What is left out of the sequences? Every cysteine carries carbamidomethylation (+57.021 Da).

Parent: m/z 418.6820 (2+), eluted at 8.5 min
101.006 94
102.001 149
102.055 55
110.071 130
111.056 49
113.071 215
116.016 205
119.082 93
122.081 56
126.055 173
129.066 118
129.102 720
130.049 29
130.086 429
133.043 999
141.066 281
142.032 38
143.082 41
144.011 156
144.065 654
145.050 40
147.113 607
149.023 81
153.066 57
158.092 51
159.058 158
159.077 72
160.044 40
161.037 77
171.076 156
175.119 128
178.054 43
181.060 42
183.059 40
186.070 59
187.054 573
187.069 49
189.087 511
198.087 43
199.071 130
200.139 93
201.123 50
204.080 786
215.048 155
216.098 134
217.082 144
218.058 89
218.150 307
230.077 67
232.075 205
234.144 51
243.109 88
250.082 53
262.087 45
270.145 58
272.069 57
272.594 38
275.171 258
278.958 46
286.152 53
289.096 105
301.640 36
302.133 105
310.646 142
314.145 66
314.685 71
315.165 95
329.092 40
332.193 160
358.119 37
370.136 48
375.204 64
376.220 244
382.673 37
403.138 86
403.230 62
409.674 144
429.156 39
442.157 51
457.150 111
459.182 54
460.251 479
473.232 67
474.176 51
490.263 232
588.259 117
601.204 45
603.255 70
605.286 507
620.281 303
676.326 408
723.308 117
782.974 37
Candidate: DTCGANAK
Probability: 99%
Mods: only the fixed ones
Calculated monoisotopic mass: 835.3494 Da
Intensity explained: 41%
Bond coverage: 6 of 7
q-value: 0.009
Protein: Barrier-to-autointegration factor (BANF1, O75531)
Position in protein: 65-72
Taxon: Homo sapiens
Measured neutral mass: 835.349 Da
Explained peaks:
129.102,y1-H2O
130.086,y1-NH3
133.043,Imm-C(cam)
147.113,y1
189.087,a2
199.071,b2-H2O
200.139,y2-H2O
201.123,y2-NH3
217.082,b2
218.150,y2
243.109,int(GAN)
289.096,int(CGA)
302.133,y6-NH3²⁺
310.646,y6²⁺
314.145,int(GANA)
315.165,y3-NH3
332.193,y3
403.138,int(CGAN)
403.230,y4
409.674,parent-H2O²⁺
460.251,y5
601.204,b6-H2O
603.255,y6-NH3
620.281,y6

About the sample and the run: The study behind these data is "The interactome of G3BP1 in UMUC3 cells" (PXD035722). Source species: Homo sapiens. The sample: strain: UMUC3; material: immunoprecipitate from cell lysate; medium: minimum essential medium with nonessential amino acids, 10% FBS; extract: co-immunoprecipitation, SDS-PAGE gel, in-gel trypsin digest. The peptides result from digestion with trypsin. The instrument was Q Exactive, and the fragmentation method was HCD.